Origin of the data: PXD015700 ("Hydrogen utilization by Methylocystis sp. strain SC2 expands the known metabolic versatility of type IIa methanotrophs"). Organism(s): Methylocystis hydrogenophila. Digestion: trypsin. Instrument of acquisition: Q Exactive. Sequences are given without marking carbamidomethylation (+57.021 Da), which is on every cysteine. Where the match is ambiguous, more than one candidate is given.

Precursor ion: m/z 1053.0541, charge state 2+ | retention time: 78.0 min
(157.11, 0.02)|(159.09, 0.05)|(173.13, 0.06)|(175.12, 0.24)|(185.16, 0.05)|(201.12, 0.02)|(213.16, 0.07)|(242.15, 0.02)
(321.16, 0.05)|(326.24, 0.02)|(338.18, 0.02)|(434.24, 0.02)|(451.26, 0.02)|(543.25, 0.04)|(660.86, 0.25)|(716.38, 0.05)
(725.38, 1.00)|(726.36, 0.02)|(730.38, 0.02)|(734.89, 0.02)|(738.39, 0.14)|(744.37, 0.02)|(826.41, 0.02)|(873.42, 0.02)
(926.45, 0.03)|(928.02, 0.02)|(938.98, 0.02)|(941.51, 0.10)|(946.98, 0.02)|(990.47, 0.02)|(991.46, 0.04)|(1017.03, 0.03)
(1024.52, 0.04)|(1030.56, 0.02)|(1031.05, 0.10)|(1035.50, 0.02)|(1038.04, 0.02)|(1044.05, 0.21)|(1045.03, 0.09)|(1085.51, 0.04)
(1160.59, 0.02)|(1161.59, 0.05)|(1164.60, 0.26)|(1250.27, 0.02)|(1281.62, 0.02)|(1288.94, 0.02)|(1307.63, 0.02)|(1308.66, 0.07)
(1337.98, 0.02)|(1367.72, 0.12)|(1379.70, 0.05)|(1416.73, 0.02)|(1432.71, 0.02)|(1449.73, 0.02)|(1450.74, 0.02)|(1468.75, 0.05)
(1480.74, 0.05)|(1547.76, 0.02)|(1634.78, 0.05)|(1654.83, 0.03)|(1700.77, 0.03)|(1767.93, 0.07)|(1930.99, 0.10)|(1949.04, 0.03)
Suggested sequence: LVLQSDERPISETWLYR
Confidence: secure
Mods: none
Error: -0.8 ppm
Cleavages seen: 11 of 16
Precursor neutral mass: 2104.094 Da
Ion assignments:
mz,ion
157.11,y1-H2O
159.09,imm W
173.13,int. IS-CO
175.12,y1
185.16,a2
201.12,int. IS
213.16,b2
242.15,int. LQ
321.16,y2-NH3
326.24,b3
338.18,y2
434.24,y3-NH3
451.26,y3
660.86,y10++
716.38,y11-H2O++
725.38,y11++
726.36,b13-NH3++
734.89,b13++
738.39,y5
826.41,y13++
941.51,b8
946.98,y15++
1044.05,precursor-H2O++
1164.60,y9
1367.72,b12
1432.71,y11-NH3
1449.73,y11
1450.74,b13-H2O
1468.75,b13
1547.76,y12-NH3
1634.78,y13-NH3
1654.83,b14
1767.93,b15
1930.99,b16